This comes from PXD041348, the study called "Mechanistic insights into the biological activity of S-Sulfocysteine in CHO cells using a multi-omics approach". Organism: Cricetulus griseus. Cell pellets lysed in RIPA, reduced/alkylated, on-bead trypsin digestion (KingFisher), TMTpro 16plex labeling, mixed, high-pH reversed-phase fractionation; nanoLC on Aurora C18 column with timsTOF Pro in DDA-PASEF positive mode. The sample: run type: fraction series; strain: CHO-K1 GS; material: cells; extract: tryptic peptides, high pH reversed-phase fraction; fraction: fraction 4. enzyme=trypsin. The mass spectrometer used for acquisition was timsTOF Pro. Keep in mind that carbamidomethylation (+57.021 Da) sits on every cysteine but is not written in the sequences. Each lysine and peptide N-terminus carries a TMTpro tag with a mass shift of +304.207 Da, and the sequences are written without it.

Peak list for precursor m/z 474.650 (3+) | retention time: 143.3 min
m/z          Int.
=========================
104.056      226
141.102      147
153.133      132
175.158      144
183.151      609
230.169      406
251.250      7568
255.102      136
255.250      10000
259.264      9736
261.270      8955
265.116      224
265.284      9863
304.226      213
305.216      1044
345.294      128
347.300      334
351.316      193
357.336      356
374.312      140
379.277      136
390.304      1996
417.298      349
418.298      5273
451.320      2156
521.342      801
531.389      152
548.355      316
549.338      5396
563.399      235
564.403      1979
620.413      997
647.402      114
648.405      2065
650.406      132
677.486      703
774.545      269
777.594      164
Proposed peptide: LMVPLLK
How sure: 99%
Mods: only the fixed ones
Backbone bonds with an ion: 6 of 6
Measured neutral mass: 1420.928 Da
What each peak is: y1 at 451.32, y2 at 564.40, y3 at 677.49, y4 at 774.55, b1 at 418.30, b2 at 549.34, b3 at 648.41, a1 at 390.30, a2 at 521.34, a3 at 620.41, cleaved tag at 305.22